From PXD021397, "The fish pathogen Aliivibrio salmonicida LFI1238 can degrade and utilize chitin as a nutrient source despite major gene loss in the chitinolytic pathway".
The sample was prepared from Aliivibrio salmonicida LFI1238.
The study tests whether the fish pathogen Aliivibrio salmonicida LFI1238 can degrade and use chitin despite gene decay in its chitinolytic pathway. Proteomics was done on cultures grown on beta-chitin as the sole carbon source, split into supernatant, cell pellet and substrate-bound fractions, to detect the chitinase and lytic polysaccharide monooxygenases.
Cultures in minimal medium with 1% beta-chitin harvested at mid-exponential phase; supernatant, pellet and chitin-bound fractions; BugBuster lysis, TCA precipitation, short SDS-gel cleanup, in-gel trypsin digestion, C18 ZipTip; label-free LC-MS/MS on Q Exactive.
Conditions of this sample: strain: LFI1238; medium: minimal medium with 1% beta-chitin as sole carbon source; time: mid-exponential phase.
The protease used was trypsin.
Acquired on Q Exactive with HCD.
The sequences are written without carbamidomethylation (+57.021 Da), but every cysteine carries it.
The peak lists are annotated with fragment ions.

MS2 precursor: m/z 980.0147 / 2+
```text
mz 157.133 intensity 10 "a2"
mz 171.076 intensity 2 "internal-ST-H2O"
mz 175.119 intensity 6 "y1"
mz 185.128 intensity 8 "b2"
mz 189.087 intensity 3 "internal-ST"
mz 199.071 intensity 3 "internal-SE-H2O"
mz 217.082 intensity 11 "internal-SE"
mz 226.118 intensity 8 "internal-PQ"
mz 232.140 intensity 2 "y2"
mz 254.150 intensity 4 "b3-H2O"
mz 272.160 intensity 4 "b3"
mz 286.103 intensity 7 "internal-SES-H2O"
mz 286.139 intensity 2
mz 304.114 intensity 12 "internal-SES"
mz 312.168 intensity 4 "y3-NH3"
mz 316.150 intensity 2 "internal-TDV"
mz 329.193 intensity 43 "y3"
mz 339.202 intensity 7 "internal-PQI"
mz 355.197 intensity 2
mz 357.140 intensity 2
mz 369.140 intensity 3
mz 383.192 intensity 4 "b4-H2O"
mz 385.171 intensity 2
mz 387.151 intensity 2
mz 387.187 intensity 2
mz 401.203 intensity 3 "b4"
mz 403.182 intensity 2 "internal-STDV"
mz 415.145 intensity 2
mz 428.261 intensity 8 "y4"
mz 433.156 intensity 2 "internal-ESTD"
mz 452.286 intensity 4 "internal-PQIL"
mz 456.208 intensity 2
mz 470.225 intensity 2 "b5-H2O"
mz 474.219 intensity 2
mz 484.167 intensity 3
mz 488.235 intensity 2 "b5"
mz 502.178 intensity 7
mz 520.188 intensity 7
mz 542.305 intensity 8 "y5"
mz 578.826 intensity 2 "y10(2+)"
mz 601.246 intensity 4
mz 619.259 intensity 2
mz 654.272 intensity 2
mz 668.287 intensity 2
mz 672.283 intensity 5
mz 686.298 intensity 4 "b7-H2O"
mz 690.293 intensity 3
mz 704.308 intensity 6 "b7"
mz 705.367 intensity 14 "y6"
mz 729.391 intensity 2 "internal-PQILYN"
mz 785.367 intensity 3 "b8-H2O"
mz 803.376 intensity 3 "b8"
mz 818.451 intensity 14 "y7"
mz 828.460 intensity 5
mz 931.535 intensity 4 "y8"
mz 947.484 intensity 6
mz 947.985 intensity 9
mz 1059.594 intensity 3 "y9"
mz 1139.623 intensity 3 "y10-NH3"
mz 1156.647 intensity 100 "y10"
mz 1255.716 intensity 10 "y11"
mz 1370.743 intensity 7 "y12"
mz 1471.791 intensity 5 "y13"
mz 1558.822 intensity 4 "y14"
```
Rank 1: AISESTDVPQILYNVPGR
Est. probability: 99%
Mods: none
Chemical formula: C86H139N23O29
Precursor mass error: +2.0 ppm
Explained intensity: 82%
Backbone bonds with an ion: 16 of 17
Organism: Aliivibrio salmonicida
Measured neutral mass: 1958.015 Da